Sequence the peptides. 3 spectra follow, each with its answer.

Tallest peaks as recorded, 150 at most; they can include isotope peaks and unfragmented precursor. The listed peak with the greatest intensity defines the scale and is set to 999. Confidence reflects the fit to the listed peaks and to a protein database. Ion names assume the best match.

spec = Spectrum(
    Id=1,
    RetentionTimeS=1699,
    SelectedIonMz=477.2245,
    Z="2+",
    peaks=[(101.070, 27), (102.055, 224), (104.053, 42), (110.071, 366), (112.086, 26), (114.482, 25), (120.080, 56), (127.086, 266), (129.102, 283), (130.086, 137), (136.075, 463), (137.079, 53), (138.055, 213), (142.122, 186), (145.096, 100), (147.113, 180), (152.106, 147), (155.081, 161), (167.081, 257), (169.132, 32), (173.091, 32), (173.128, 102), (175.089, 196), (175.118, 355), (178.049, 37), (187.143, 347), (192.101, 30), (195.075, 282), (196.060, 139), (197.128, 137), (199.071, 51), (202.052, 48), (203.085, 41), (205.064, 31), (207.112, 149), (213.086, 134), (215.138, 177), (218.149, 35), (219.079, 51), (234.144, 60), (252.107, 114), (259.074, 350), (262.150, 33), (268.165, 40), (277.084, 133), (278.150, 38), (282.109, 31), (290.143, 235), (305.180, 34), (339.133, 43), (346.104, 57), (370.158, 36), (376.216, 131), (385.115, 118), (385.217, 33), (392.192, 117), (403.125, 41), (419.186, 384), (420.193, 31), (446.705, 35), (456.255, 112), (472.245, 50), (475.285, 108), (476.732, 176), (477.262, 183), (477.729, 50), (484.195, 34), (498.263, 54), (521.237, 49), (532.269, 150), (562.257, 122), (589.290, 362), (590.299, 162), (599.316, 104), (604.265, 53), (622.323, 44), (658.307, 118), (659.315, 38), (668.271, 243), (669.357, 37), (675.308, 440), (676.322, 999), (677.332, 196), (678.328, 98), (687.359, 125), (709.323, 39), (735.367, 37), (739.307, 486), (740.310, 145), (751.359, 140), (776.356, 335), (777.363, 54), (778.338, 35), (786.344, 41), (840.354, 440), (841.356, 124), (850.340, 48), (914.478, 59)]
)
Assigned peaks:
| m/z | ion |
|---|---|
| 147.113 | y1+ |
| 278.150 | y2+ |
| 392.192 | y3+ |
| 521.237 | y4+ |
| 668.271 | y5+ |
| 739.307 | y6+ |
| 370.158 | y6++ |
| 840.354 | y7+ |
| 215.138 | b2+ |
| 562.257 | b5+ |
| 129.102 | y1-H2O+ |
| 130.086 | y1-NH3+ |
| 675.308 | y6-CH4SO+ |
| 776.356 | y7-CH4SO+ |
| 197.128 | b2-H2O+ |
| 268.165 | b3-H2O+ |
| 187.143 | a2+ |
| 102.055 | immonium E |
| 104.053 | immonium M |
| 740.310 | y6+ iso1 |
| 777.363 | y7-CH4SO+ iso1 |
| 841.356 | y7+ iso1 |
Best match: LTAM[Oxidation]ENMK - high, 99%
Mods: oxidation on M4; Error: -1.4 ppm; Organism: Vibrio cholerae

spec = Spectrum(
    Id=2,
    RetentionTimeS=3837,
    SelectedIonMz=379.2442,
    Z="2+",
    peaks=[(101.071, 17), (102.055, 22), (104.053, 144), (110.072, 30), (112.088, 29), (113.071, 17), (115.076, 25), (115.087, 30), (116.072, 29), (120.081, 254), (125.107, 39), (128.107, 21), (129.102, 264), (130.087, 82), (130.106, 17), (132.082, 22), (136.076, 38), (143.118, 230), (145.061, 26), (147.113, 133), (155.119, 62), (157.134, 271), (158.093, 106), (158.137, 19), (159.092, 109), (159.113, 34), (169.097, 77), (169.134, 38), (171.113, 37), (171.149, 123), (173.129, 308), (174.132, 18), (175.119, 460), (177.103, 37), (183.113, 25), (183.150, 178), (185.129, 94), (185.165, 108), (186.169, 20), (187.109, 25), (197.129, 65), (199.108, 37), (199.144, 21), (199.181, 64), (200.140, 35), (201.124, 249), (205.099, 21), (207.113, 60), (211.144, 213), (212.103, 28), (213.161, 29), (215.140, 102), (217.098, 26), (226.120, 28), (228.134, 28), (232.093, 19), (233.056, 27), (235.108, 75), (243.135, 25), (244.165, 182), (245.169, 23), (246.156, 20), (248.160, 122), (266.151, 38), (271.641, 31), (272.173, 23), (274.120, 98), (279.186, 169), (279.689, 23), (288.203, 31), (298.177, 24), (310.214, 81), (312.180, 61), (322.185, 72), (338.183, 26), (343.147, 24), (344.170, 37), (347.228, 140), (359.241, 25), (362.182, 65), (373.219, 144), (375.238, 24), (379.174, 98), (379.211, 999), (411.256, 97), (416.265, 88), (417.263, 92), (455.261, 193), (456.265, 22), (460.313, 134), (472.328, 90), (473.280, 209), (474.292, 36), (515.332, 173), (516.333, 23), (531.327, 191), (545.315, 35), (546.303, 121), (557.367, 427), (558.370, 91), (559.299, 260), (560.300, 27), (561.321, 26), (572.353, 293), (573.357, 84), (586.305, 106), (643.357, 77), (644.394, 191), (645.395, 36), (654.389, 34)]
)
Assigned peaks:
| m/z | ion |
|---|---|
| 147.113 | y1+ |
| 248.160 | y2+ |
| 347.228 | y3+ |
| 460.313 | y4+ |
| 557.367 | y5+ |
| 279.186 | y5++ |
| 644.394 | y6+ |
| 201.124 | b2+ |
| 298.177 | b3+ |
| 411.256 | b4+ |
| 129.102 | y1-H2O+ |
| 130.087 | y1-NH3+ |
| 183.113 | b2-H2O+ |
| 173.129 | a2+ |
| 310.214 | internal PLV |
| 130.106 | y1-H2O+ iso1 |
| 174.132 | a2+ iso1 |
| 279.689 | y5++ iso1 |
| 558.370 | y5+ iso1 |
| 645.395 | y6+ iso1 |
Best match: LSPLVTK - high, 99%
Mods: none; Error: -0.9 ppm; Organism: Vibrio cholerae

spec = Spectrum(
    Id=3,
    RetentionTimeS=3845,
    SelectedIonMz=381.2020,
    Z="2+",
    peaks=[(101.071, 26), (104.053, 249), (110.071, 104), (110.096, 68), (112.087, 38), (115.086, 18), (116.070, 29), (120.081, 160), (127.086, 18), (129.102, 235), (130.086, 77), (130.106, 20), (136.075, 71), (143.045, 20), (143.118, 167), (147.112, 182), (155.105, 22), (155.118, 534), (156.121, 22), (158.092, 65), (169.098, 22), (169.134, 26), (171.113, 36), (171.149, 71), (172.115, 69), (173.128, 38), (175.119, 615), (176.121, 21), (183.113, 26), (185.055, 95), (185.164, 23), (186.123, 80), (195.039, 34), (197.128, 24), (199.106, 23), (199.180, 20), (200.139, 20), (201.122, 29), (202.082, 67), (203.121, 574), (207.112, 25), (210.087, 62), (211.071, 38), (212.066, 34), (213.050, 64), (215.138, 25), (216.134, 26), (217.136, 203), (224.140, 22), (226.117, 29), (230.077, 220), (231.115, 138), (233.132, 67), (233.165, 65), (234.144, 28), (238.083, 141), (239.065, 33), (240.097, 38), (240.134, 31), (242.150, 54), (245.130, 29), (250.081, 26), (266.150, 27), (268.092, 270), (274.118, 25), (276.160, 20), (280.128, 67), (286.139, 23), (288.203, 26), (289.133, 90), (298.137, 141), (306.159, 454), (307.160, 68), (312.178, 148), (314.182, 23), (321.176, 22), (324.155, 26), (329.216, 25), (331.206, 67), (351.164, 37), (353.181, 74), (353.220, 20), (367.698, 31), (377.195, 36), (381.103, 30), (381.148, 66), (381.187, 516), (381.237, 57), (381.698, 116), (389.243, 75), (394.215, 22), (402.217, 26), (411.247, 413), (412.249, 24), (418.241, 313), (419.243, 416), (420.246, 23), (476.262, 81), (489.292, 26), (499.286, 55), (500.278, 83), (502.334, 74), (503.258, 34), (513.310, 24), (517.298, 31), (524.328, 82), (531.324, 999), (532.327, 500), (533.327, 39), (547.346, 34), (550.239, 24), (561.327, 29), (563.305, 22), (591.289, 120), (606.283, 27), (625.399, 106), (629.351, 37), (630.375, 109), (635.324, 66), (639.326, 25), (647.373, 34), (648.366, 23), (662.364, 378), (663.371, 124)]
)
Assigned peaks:
| m/z | ion |
|---|---|
| 175.119 | y1+ |
| 306.159 | y2+ |
| 377.195 | y3+ |
| 476.262 | y4+ |
| 591.289 | y5+ |
| 171.113 | b2+ |
| 286.139 | b3+ |
| 158.092 | y1-NH3+ |
| 289.133 | y2-NH3+ |
| 143.118 | a2+ |
| 104.053 | immonium M |
| 112.087 | immonium R-NH3 |
| 176.121 | y1+ iso1 |
| 307.160 | y2+ iso1 |
Best match: GLDVAMR - fairly high, 95%
Mods: none; Error: -0.9 ppm; Organism: Vibrio cholerae

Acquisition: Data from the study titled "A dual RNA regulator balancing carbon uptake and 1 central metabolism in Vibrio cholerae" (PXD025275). The origin of the sample is Vibrio cholerae O1 biovar El Tor str. N16961. Co-immunoprecipitation proteomics to identify proteins binding the small protein VcdP in Vibrio cholerae. Wild-type cells carrying an empty vector control or a SPA-tagged VcdP over-expression plasmid were pulled down with anti-FLAG antibody, in three replicates each. Anti-FLAG co-immunoprecipitation from mid-log LB cultures; SP3 cleanup, reduction, alkylation, trypsin digestion; nanoLC on Acclaim PepMap C18 (50 cm) coupled to Q Exactive Plus; Proteome Discoverer SequestHT search. Sample conditions: material: cell lysate immunoprecipitate; genotype: wild type with empty vector control; treatment: anti-FLAG pull-down; medium: LB; time: mid-log phase. Protease: trypsin. Instrument: Q Exactive Plus (fragmentation by HCD).